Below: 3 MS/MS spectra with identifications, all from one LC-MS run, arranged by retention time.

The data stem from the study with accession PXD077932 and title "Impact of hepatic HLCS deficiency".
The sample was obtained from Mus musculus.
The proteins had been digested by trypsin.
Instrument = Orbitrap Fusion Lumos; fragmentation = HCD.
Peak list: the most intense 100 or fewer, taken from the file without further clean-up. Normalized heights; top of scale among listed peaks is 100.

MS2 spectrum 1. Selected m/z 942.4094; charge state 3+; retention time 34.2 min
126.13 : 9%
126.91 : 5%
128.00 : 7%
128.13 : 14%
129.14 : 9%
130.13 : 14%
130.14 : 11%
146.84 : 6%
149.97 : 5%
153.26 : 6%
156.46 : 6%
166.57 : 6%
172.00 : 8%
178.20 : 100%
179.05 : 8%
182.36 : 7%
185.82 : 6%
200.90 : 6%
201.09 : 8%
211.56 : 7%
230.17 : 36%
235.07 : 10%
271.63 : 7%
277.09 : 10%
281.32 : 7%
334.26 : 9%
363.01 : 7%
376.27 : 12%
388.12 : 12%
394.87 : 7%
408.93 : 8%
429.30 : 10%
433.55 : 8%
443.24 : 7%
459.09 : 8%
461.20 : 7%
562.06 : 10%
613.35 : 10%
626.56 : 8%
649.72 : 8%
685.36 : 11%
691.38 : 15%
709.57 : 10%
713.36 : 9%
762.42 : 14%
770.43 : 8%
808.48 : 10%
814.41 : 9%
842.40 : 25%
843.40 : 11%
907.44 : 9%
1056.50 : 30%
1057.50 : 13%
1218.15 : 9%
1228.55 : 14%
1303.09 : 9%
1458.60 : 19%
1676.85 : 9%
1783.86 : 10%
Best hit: LERENAEVDGDDDAEEM(ox)EAK(tmt)AED - 0.90
Share of listed intensity explained: 38%
Cleavages seen: 7 of 22
Organism: Mus musculus
Order taken from the database: L1-A6, V8-D9, G10-D11, A14-E18, K20-D23
Assignments: 230.17 [whole tag], 1056.50 [b9], 842.40 [b7], 1458.60 [b13], 691.38 [y4], 130.13 [tag reporter], 762.42 [y5], 1228.55 [b11], 128.13 [tag reporter], 1057.50 [b9 iso1], 843.40 [b7 iso1], 685.36 [a6], 130.14 [tag reporter], 713.36 [b6], 126.13 [tag reporter], 814.41 [a7], 129.14 [tag reporter]

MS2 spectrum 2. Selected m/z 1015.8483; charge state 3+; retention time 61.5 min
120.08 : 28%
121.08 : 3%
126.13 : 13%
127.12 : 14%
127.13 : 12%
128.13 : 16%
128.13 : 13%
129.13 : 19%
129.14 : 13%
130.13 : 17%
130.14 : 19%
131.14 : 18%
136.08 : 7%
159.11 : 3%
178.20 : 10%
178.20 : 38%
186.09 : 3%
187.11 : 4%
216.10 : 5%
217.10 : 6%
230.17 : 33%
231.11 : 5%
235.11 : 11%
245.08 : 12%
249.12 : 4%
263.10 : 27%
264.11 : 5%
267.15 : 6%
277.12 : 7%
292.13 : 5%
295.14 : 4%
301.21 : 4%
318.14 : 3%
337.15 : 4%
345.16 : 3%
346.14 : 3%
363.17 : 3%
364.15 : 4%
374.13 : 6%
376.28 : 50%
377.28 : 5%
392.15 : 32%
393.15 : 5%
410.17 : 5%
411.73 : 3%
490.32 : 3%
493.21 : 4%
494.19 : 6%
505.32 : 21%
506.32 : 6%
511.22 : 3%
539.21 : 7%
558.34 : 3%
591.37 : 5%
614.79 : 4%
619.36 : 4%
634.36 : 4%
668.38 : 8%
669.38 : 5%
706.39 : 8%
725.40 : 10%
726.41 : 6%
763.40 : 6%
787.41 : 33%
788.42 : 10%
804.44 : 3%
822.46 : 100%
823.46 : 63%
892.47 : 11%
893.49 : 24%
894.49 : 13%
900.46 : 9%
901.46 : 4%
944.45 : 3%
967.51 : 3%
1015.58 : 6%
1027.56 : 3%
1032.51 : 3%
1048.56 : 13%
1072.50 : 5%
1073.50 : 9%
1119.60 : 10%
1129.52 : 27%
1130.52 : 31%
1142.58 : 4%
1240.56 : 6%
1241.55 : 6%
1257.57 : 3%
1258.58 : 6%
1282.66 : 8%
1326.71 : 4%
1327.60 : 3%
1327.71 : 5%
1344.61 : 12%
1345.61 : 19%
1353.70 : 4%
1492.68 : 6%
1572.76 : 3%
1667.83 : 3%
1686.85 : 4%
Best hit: (tmt)-ALGSNDPM(ox)QSILSSLEQQHEEEK(tmt) isolated at M+1 - 0.90
Share of listed intensity explained: 32%
Cleavages seen: 9 of 22
Organism: Mus musculus
Order taken from the database: L2-S4, N5-D6, P7-L12, S13-Q18
Assignments: 376.28 [y1], 230.17 [whole tag], 787.41 [b6], 505.32 [y2], 130.14 [tag reporter], 129.13 [tag reporter], 131.14 [tag reporter], 130.13 [tag reporter], 128.13 [tag reporter], 127.12 [tag reporter], 126.13 [tag reporter], 128.13 [tag reporter], 129.14 [tag reporter], 127.13 [tag reporter], 788.42 [b6 iso1], 900.46 [y5], 763.40 [y4], 506.32 [y2 iso1], 377.28 [y1 iso1], 901.46 [y5 iso1], 634.36 [y3], 301.21 [b1], 1572.76 [y11], 1667.83 [y12-H2O], 967.51 [b8-CH4SO], 558.34 [b4]

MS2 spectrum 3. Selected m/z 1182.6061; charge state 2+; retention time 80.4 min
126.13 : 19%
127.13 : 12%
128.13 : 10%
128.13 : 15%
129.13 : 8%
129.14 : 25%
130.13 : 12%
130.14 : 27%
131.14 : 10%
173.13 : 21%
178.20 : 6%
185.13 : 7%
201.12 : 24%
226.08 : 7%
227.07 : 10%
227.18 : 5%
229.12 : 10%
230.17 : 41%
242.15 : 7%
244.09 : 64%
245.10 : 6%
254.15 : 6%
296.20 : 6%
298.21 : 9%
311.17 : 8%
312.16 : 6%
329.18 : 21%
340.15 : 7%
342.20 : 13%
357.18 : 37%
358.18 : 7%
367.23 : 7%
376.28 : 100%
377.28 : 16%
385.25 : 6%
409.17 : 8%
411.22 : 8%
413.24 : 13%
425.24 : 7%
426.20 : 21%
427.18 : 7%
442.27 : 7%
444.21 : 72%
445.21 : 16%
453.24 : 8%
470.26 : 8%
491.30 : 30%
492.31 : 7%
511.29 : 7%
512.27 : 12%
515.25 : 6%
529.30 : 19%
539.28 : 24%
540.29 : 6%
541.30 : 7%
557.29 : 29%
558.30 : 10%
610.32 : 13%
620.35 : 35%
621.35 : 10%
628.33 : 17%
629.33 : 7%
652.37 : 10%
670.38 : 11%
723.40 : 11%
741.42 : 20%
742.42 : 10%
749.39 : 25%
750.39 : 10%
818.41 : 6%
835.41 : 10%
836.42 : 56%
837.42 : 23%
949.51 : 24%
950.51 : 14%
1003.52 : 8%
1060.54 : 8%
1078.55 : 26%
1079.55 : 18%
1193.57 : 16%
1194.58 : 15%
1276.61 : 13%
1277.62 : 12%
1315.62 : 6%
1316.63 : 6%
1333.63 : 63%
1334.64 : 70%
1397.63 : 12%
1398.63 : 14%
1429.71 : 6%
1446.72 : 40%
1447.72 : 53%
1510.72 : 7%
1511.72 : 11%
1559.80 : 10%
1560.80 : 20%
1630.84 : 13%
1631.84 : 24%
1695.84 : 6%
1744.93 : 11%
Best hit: SLQDIIAILGM(ox)DELSEEDK(tmt) - 0.99
Share of listed intensity explained: 87%
Cleavages seen: 16 of 18
Organism: Mus musculus
Order taken from the database: S1-L2, G10-M11
Assignments: 376.28 [y1], 444.21 [b4], 1334.64 [y10-CH4SO iso1], 244.09 [internal-QD], 1333.63 [y10-CH4SO], 836.42 [y5], 1447.72 [y11-CH4SO iso1], 230.17 [whole tag], 1446.72 [y11-CH4SO], 357.18 [internal-LQD], 620.35 [y3], 491.30 [y2], 557.29 [b5], 130.14 [tag reporter], 1078.55 [y7], 129.14 [tag reporter], 749.39 [y4], 539.28 [b5-H2O], 201.12 [b2], 949.51 [y6], 1631.84 [y13-CH4SO iso1], 837.42 [y5 iso1], 173.13 [a2], 329.18 [b3], 426.20 [b4-H2O], 741.42 [b7], 529.30 [a5], 126.13 [tag reporter], 1079.55 [y7 iso1], 1193.57 [y8], 377.28 [y1 iso1], 445.21 [b4 iso1], 128.13 [tag reporter], 1194.58 [y8 iso1], 950.51 [y6 iso1], 1398.63 [y10 iso1], 413.24 [internal-DIIA], 342.20 [internal-DII], 1630.84 [y13-CH4SO], 1276.61 [y9-CH4SO], 127.13 [tag reporter], 1277.62 [y9-CH4SO iso1], 130.13 [tag reporter], 1397.63 [y10], 723.40 [b7-H2O], 670.38 [b6], 1511.72 [y11 iso1], 750.39 [y4 iso1], 621.35 [y3 iso1], 131.14 [tag reporter], 1559.80 [y12-CH4SO], 558.30 [b5 iso1], 229.12 [internal-DI], 128.13 [tag reporter], 742.42 [b7 iso1], 652.37 [b6-H2O], 298.21 [internal-IIA], 470.26 [internal-LQDI], 129.13 [tag reporter], 1060.54 [y7-H2O], 311.17 [b3-H2O], 242.15 [internal-LQ], 427.18 [b4-NH3], 185.13 [internal-IA], 358.18 [internal-LQD iso1], 1510.72 [y11], 492.31 [y2 iso1], 540.29 [b5-H2O iso1], 312.16 [b3-NH3], 818.41 [y5-H2O], 245.10 [internal-QD iso1], 227.18 [internal-II]